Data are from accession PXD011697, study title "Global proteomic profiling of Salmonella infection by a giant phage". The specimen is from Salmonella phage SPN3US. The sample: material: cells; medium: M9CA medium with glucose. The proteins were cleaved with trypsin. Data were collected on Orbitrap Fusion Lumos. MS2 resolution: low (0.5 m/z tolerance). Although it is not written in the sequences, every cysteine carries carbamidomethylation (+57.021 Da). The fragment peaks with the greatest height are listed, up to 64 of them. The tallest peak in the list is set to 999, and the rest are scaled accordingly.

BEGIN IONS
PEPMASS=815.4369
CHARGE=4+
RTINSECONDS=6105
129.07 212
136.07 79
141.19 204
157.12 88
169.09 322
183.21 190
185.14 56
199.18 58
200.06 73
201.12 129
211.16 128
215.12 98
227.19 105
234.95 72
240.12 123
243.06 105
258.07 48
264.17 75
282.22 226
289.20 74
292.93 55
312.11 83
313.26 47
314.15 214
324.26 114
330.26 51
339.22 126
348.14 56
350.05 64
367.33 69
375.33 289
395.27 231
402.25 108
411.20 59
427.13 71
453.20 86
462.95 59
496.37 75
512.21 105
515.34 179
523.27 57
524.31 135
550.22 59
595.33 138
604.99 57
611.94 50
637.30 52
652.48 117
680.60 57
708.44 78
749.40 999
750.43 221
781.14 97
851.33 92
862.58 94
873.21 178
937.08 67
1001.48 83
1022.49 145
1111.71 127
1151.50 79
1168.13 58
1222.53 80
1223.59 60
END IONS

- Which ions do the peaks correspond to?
  y_3 (289.20), y_4 (402.25), y_5 (515.34), y_5²⁺ (258.07), y_6 (652.48), y_7 (749.40), y_7²⁺ (375.33), y_8 (862.58), y_9 (1022.49), y_10 (1151.50), y_11 (1222.53), y_11²⁺ (611.94), y_14²⁺ (781.14), y_16²⁺ (873.21), y_17²⁺ (937.08), y_18²⁺ (1001.48), y_20²⁺ (1111.71), y_21²⁺ (1168.13), y_23³⁺ (851.33), b_2 (169.09), b_3 (282.22), b_4 (395.27), b_5 (524.31), b_6 (595.33), b_7 (708.44), y_1-H2O (157.12), y_2-NH3 (215.12), b_3-H2O (264.17), a_2 (141.19), a_4 (367.33), a_5 (496.37), immonium Y (136.07), y_7+i (750.43), y_11+i (1223.59)

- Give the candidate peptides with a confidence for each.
  APILEALTDLGYEKPSPIQAECIPHLLGGR (prob. 99%)

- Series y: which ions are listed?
  y3, y4, y5, y6, y7, y8, y9, y10, y11, y14, y16, y17, y18, y20, y21 and y23.

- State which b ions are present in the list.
  b2, b3, b4, b5, b6 and b7.

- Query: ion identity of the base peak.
  You are looking at y_7 at m/z 749.40, which corresponds to the last 7 residues (PHLLGGR), charge 1+.

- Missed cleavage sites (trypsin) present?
  It has none.